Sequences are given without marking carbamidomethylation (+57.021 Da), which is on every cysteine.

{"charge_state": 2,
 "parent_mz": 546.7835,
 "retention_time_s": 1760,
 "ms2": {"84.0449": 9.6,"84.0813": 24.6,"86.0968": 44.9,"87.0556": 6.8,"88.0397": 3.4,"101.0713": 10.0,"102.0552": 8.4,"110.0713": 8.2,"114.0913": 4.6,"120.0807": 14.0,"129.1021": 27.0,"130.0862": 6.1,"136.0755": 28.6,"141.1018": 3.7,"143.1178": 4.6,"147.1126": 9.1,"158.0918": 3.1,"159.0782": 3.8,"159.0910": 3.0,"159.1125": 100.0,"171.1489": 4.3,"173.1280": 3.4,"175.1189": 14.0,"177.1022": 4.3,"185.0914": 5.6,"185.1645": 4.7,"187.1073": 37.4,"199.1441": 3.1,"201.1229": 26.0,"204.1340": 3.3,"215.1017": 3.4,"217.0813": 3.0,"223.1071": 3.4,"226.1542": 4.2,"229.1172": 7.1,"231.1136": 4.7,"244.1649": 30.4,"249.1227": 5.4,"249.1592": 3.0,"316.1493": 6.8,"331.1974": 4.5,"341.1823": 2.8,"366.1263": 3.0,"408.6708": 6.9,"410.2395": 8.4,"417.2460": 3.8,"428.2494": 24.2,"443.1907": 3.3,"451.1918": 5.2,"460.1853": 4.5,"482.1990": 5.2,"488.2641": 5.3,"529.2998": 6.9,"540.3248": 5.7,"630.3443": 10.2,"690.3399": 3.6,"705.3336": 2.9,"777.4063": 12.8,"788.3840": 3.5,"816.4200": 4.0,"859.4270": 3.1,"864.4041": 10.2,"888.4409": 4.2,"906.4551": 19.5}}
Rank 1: SVEFTTPSPK (0.99)
Molecular formula: C49H77N11O17
Mass error: +2.3 ppm
Share of listed intensity explained: 63%
Backbone bonds with an ion: 8 of 9
Stretches of unproven order: S1-V2
Peaks accounted for: 84.0449 [Imm-E-H2O] | 84.0813 [Imm-K-NH3] | 102.0552 [Imm-E] | 120.0807 [Imm-F] | 129.1021 [y1-H2O] | 130.0862 [y1-NH3] | 147.1126 [y1] | 159.1125 [a2] | 185.0914 [PS internal] | 187.1073 [b2] | 201.1229 [VE-CO internal] | 226.1542 [y2-H2O] | 229.1172 [VE internal] | 231.1136 [FT-H2O internal] | 244.1649 [y2] | 249.1227 [FT internal] | 316.1493 [b3] | 331.1974 [y3] | 410.2395 [y4-H2O] | 428.2494 [y4] | 529.2998 [y5] | 630.3443 [y6] | 777.4063 [y7] | 888.4409 [y8-H2O] | 906.4551 [y8]

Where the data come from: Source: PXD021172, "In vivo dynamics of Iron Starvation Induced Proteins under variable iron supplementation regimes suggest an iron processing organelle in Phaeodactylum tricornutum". This sample is of Phaeodactylum tricornutum origin. Experimental condition: material: cells. enzyme=trypsin. The instrument used was Q Exactive Plus.